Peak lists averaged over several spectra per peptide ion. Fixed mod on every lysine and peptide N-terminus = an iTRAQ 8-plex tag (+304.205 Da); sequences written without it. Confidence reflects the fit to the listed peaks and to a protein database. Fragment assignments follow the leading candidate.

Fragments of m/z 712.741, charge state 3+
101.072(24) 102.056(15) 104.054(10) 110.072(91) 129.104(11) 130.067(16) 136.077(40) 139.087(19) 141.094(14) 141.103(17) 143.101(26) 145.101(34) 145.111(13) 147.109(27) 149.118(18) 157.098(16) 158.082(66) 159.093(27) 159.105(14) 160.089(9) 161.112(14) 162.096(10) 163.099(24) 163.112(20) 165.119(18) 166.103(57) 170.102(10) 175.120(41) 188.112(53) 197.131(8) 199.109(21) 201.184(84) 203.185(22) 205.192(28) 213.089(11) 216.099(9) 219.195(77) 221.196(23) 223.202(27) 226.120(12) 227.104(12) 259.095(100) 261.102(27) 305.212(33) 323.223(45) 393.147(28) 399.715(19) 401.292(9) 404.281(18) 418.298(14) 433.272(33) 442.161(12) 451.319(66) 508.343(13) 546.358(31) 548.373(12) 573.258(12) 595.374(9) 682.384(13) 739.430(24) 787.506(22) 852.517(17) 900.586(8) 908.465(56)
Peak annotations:
| m/z | ion |
|---|---|
| 175.120 | y1 +R |
| 908.465 | y7 |
| 433.272 | b1 +Q |
| 546.358 | b2 +L |
| 787.506 | b4 +IQ |
| 900.586 | b5 +L |
| 101.072 | Q immonium |
| 102.056 | E immonium |
| 110.072 | H immonium |
| 305.212 | intact tag |
Likeliest peptide: QLIQLNTLPELEQHR, probability 0.99
Mods: only the fixed ones; Calculated mass: 2135.2006 Da; Cleavages seen: 6 of 14

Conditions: Species: Escherichia coli. The spectra were recorded with HCD fragmentation.